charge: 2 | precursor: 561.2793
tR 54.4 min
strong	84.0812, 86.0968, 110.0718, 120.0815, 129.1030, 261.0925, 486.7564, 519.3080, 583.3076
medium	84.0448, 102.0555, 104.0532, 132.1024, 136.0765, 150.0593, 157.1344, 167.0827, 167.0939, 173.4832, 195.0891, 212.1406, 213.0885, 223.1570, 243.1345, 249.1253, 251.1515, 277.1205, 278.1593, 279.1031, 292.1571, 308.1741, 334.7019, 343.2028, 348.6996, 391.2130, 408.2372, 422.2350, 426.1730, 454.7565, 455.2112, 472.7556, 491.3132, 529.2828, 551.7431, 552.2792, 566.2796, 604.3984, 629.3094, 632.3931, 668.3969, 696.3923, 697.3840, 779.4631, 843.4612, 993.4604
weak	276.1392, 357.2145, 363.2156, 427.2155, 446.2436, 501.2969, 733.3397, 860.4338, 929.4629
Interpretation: KM(+15.99)IGHIFEM
Probability correct: 99%
Mods: oxidation on M2
Formula: C50H80N12O13S2
Theoretical neutral mass: 1120.5409 Da
Error: +2.8 ppm
Matched intensity: 77%
Backbone bonds with an ion: 8 of 8
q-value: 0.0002
Organism: Homo sapiens
Neutral mass: 1120.544 Da
Peak labels: imm. L/I = 86.10 | b5 = 583.31 | imm. K-NH3 = 84.08 | imm. F = 120.08 | b8^2 = 486.76 | b5-CH4SO = 519.31 | imm. H = 110.07 | y2-H2O = 261.09 | b6 = 696.39 | int(FE-CO) = 249.13 | int(FE) = 277.12 | b7 = 843.46 | b6-CH4SO = 632.39 | int(IGH) = 308.17 | y1 = 150.06 | b5^2 = 292.16 | int(GH) = 195.09 | b7^2 = 422.24 | b6^2 = 348.70 | p-CH4SO^2 = 529.28 | b7-CH4SO = 779.46 | imm. E-H2O = 84.04 | y2 = 279.10 | a6 = 668.40 | imm. E = 102.06 | p-H2O^2 = 552.28 | imm. M = 104.05 | int(HI-CO) = 223.16 | b5-NH3 = 566.28 | b2-CH4SO = 212.14 | y3 = 426.17 | int(M(+15.99)IGH) = 455.21 | int(GH-CO) = 167.09 | int(HI) = 251.15 | y8 = 993.46 | y8-CH4SO = 929.46 | b2 = 276.14 | b4 = 446.24 | y6 = 733.34

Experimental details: The material is from Homo sapiens. Sample details: run type: fraction series; strain: SK-N-MC expressing HLA-A*02:01; material: cells; health: Ewing sarcoma; treatment: interferon gamma; dose: 100 IU/mL; time: 24 h; extract: HLA class I peptides (bb7.2 immunoprecipitation); fraction: 5. The peptides went into the measurement without being digested by a protease. Precursors were fragmented using HCD; instrument: Orbitrap Fusion.